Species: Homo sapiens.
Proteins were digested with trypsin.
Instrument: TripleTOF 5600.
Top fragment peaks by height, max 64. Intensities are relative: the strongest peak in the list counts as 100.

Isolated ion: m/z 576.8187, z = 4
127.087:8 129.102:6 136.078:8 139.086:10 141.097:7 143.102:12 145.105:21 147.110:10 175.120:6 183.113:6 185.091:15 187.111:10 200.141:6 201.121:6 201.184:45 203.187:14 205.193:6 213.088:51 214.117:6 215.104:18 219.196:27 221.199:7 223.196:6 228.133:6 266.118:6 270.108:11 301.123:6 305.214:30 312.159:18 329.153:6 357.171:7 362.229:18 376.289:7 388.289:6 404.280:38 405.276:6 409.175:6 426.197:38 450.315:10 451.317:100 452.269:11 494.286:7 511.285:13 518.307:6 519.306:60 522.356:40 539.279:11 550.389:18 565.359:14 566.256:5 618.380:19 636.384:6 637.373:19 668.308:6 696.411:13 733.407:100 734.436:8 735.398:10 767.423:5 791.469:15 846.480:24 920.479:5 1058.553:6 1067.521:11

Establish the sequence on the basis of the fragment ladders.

The 4+ precursor at m/z 576.8187 corresponds to a neutral mass of 2303.246 Da.

y ions, from the C-terminus, starting at water plus a proton (19.018):
y1 451.317: +432.299 = K(+304.21)
y2 522.356: +71.039 = A
y3 637.373: +115.017 = D
y4 734.436: +97.063 = P
y5 791.469: +57.033 = G
Step from the last y ion to MH+: 1512.78 = residues left unassigned

b series, read from the N-terminus, beginning at a proton (1.007):
b1 404.280: +403.273 = V with the terminal +304.21
b2 519.306: +115.026 = D
b3 618.380: +99.074 = V
b4 733.407: +115.027 = D
b5 846.480: +113.073 = L/I
b7 1058.553: +212.073 = a mass that would fit D + P

Across the two ladders, b 1058.553 to the complement of y 791.469: 455.24 = residues left unassigned

From these steps alone: (itraq8)-VDVDL(212.073 Da)(455.24 Da)GPDAK(itraq8). L = Leu or Ile.

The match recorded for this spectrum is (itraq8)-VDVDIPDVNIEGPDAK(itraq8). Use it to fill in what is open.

- PD: calculated 212.080, observed 212.073
- VNIE: calculated 455.238, observed 455.24
The whole peptide comes to 2303.247 Da, against 2303.246 measured.

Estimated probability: 0.99
Assignments: 185.091 -> internal-PD-CO | 200.141 -> internal-NI-CO | 213.088 -> internal-PD | 214.117 -> internal-VN | 215.104 -> internal-DV | 228.133 -> internal-NI | 270.108 -> internal-GPD | 305.214 -> cleaved tag | 376.289 -> a(1) | 404.280 -> b(1) | 426.197 -> internal-PDVN | 451.317 -> y(1) | 519.306 -> b(2) | 522.356 -> y(2) | 539.279 -> internal-PDVNI | 618.380 -> b(3) | 637.373 -> y(3) | 733.407 -> b(4) | 734.436 -> y(4) | 791.469 -> y(5) | 846.480 -> b(5) | 1058.553 -> b(7)